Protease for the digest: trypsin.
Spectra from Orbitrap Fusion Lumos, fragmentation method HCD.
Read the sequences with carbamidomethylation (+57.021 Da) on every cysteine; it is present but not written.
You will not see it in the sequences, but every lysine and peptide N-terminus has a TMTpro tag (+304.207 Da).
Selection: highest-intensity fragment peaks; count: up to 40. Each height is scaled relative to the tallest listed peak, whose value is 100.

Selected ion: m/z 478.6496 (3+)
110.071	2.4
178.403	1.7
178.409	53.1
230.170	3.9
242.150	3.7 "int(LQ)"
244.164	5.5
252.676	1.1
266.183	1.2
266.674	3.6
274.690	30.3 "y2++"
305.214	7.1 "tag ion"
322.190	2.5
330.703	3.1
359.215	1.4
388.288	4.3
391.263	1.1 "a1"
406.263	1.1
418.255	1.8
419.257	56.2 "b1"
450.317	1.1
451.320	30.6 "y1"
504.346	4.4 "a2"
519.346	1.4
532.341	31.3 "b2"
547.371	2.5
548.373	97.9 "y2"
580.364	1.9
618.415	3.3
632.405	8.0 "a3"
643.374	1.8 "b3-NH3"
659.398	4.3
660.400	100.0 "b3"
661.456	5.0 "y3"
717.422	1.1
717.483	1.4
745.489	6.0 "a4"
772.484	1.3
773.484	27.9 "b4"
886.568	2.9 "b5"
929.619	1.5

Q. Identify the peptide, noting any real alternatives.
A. NLQILPK
Posterior probability: 99%

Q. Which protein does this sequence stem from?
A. Eukaryotic translation initiation factor 3 subunit D (EIF3D, O15371), residues 118 to 124.